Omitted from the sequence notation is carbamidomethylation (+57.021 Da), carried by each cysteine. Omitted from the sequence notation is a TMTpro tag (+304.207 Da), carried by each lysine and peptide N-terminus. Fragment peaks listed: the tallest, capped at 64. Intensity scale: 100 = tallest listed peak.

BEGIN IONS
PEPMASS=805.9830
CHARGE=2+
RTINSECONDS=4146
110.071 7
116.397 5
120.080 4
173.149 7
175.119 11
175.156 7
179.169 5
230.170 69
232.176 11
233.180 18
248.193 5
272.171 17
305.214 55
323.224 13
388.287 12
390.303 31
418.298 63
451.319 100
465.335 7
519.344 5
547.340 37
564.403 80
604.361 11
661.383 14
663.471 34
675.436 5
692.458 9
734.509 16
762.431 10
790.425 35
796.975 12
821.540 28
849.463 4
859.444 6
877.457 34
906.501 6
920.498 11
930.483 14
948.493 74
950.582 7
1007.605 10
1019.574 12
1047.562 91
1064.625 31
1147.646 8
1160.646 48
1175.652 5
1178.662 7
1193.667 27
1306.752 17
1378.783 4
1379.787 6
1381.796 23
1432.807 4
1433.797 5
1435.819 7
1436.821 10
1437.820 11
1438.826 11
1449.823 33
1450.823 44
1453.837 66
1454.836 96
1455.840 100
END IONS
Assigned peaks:
* 451.319 = y1
* 564.403 = y2
* 663.471 = y3
* 734.509 = y4
* 821.540 = y5
* 950.582 = y6
* 1007.605 = y7
* 1064.625 = y8
* 1193.667 = y9
* 418.298 = b1
* 547.340 = b2
* 604.361 = b3
* 661.383 = b4
* 790.425 = b5
* 877.457 = b6
* 948.493 = b7
* 1047.562 = b8
* 1160.646 = b9
* 1175.652 = y9-H2O
* 859.444 = b6-H2O
* 930.483 = b7-H2O
* 390.303 = a1
* 519.344 = a2
* 762.431 = a5
* 849.463 = a6
* 920.498 = a7
* 796.975 = p-H2O^2
* 305.214 = intact tag
Ranked matches:
  LEGGESAVLK	99%
Modifications: only the fixed ones; Monoisotopic mass: 1609.9536 Da; Precursor error: -1.3 ppm; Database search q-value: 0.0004; Taxon: Homo sapiens; Precursor neutral mass: 1609.951 Da

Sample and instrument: The sample was taken from Homo sapiens. Cleaved with trypsin. The instrument was Orbitrap Exploris 480, and the fragmentation method was HCD.